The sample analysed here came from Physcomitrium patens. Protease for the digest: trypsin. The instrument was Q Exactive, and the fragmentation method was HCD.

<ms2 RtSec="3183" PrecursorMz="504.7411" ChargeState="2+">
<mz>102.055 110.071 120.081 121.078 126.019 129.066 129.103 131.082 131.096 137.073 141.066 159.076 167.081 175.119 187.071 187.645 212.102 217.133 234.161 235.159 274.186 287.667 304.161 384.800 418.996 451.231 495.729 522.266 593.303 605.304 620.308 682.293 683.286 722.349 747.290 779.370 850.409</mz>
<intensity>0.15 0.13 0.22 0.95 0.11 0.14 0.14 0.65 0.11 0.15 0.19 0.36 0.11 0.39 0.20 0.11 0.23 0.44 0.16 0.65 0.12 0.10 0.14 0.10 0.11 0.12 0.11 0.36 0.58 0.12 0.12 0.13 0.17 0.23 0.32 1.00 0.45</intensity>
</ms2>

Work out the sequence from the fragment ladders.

The uncharged mass of the precursor at m/z 504.7411 (2+) is 1007.468 Da.

y ladder from the C-terminus, baseline water + proton = 19.018:
y1 175.119: +156.101 = R
y2 304.161: +129.042 = E
y3 451.231: +147.070 = F
y4 522.266: +71.035 = A
y5 593.303: +71.037 = A
y6 722.349: +129.046 = E
y7 779.370: +57.021 = G
y8 850.409: +71.039 = A
From: last y ion; to: whole peptide (MH+); difference: 158.07 = a gap that fits A + S, or G + T (order open)

Combined: (158.07 Da)AGEAAFER. These steps give only the mass of each gap.

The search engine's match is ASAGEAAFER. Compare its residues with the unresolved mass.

AS accounts for the 158.07 gap (calc. 158.069).
Calculated mass 1007.467 Da; observed 1007.468 Da.

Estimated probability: 99%
Labelled peaks:
175.119,y1
304.161,y2
451.231,y3
522.266,y4
593.303,y5
722.349,y6
779.370,y7
850.409,y8
159.076,b2
141.066,b2-H2O
212.102,b3-H2O
131.082,a2
495.729,precursor-H2O++
129.066,AG internal
187.071,GE internal
102.055,imm. E
120.081,imm. F